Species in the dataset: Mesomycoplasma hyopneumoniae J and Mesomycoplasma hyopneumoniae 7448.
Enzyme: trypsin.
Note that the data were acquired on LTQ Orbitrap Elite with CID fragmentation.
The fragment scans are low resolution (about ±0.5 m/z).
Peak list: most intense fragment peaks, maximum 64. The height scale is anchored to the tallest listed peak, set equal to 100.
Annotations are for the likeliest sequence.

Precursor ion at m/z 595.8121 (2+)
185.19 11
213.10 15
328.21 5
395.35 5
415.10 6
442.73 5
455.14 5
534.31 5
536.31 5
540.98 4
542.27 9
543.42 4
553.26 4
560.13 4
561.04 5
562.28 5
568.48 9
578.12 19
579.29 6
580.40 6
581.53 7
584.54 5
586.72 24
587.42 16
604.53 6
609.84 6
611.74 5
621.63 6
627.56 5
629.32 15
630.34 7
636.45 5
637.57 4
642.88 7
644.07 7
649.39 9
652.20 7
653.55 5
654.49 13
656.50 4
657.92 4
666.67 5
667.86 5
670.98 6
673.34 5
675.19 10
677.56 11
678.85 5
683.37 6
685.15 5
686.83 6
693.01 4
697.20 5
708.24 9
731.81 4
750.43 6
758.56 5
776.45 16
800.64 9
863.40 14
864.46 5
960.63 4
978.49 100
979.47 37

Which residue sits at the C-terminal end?
Lysine, i.e. K.

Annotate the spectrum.
395.35 is y3; 542.27 is y4; 629.32 is y5; 776.45 is y6; 863.40 is y7; 978.49 is y8; 213.10 is b2; 328.21 is b3; 562.28 is b5; 649.39 is b6; 185.19 is a2; 534.31 is a5; 586.72 is prec-H2O++; 630.34 is y5 M+1; 864.46 is y7 M+1; 979.47 is y8 M+1

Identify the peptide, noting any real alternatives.
- VIDSFSFFTK, 0.99

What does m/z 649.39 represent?
m/z 649.39 is labelled b6, which refers to the first 6 residues (VIDSFS), charge 1+.

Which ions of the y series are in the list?
y3, y4, y5, y6, y7 and y8.